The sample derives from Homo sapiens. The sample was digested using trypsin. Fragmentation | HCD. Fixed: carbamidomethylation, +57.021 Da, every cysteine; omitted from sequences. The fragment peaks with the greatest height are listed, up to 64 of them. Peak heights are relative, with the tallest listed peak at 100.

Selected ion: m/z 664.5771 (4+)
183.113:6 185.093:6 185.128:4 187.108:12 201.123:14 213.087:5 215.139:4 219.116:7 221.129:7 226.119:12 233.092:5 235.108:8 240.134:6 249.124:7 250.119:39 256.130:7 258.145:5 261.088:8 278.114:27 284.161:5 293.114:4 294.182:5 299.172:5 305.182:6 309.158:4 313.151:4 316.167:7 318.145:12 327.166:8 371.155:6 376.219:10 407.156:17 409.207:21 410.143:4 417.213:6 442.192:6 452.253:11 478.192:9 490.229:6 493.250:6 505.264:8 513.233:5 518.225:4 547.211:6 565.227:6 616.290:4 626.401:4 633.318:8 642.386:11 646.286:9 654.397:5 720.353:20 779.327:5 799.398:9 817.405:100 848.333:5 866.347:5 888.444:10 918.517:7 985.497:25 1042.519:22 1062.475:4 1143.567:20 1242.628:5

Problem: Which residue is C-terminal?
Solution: Lysine, K.

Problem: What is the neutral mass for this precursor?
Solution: 2654.279 Da, the result of (m/z minus 1.00728) times 4.

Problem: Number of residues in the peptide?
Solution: Peptide length = 26 residues.

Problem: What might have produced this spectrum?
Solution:
#1 NYEASVDSLTFSVVTGPAPSQEAGTK	high

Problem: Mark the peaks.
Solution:
y8	817.41
a2	250.12
b2	278.11
y10	985.50
y11	1042.52
y8(2+)	409.21
y7	720.35
y12	1143.57
b3	407.16
SL internal	201.12
GPA internal	226.12
SV internal	187.11
y9	888.44
y4	376.22
y8-H2O	799.40
b6-H2O	646.29
b4	478.19
y6	633.32
FS internal	235.11
TGPA internal	327.17
b2-NH3	261.09
y5	505.26
TGP internal	256.13
TF-CO internal	221.13
TF internal	249.12
y3	305.18
b5	565.23
y10(2+)	493.25
PSQE internal	442.19
PS internal	185.09
b5-H2O	547.21
SL-H2O internal	183.11
ASV-H2O internal	240.13
b8-H2O	848.33
b7	779.33
b8	866.35
ASV internal	258.15
PSQEA internal	513.23
y13	1242.63
LT internal	215.14
y6-NH3	616.29
YE internal	293.11
b10-H2O	1062.48
PSQ internal	313.15

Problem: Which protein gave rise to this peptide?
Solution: Protein-glutamine gamma-glutamyltransferase 2 (TGM2, P21980), residues 49 to 74.